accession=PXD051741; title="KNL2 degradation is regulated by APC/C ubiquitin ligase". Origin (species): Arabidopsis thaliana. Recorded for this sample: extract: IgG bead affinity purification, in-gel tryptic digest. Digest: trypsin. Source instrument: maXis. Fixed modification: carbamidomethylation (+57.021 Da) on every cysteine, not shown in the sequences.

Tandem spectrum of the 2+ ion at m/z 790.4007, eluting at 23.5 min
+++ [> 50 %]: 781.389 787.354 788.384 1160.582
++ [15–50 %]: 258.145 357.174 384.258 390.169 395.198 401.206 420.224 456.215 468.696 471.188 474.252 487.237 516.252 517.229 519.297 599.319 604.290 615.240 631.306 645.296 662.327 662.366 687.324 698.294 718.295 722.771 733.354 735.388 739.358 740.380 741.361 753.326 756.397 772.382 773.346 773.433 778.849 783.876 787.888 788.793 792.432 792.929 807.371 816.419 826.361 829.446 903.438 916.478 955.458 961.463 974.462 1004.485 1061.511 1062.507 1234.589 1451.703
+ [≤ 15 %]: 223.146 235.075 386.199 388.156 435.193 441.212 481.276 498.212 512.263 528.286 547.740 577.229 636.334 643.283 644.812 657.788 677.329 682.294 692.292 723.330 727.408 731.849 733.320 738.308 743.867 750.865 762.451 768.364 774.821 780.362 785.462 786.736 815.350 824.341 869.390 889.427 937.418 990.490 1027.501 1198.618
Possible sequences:
#1 KYQVGTIADEEQAK: very high, 99%
PTMs: none | Elemental formula: C68H110N18O25 | Error: -1.3 ppm | Cleavages seen: 8 of 13 | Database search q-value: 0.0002 | Precursor neutral mass: 1578.787 Da | Residues the ladder does not order: I7-D9, Q12-K14
What each peak is:
258.145 → int. VGT
386.199 → int. QVGT
420.224 → b3
519.297 → b4
604.290 → y5
644.812 → y12++
781.389 → prec-H2O++
903.438 → y8
1004.485 → y9
1061.511 → y10
1062.507 → y10 isotope
1160.582 → y11
1234.589 → b11
1451.703 → y13